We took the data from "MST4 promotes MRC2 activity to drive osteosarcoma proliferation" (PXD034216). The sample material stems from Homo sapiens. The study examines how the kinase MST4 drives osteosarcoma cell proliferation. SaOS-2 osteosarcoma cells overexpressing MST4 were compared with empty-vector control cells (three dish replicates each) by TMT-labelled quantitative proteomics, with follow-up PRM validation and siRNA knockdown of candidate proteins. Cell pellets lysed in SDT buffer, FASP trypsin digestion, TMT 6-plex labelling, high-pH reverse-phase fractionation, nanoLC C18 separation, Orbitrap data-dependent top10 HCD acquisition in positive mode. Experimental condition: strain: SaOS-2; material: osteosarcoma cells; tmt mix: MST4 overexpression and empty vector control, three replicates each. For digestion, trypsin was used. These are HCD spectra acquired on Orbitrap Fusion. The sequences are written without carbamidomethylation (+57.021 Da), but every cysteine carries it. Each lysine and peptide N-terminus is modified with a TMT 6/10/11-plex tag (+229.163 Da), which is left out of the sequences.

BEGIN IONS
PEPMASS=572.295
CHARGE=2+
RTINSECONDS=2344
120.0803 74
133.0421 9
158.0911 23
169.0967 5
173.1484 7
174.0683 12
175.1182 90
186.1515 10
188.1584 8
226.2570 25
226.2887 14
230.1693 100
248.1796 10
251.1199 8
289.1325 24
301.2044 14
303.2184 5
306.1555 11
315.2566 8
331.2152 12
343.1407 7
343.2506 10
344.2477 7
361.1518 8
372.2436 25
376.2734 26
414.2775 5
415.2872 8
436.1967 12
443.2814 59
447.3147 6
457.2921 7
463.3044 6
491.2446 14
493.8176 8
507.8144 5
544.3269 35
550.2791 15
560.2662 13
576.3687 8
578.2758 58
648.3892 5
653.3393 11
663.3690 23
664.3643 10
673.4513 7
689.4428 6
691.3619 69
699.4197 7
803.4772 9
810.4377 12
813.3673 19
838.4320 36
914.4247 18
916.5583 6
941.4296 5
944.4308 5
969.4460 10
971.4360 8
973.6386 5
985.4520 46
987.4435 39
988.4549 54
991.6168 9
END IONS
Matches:
* TCSLFMR (0.99)
Elemental formula: C46[13C]4H83N12[15N]O13S2 | Theoretical neutral mass: 1142.5779 Da | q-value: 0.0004 | Precursor neutral mass: 1142.575 Da
Explained peaks:
imm F 120.0803
imm C(cam) 133.0421
y1-NH3 158.0911
y1 175.1182
tag ion 230.1693
y2-NH3 289.1325
a1 303.2184
y2 306.1555
b1 331.2152
internal CSL-H2O 343.1407
internal CSL 361.1518
y3-NH3 436.1967
b2 491.2446
a3 550.2791
b3-H2O 560.2662
b3 578.2758
y5 653.3393
a4 663.3690
b4 691.3619
y6 813.3673
b5 838.4320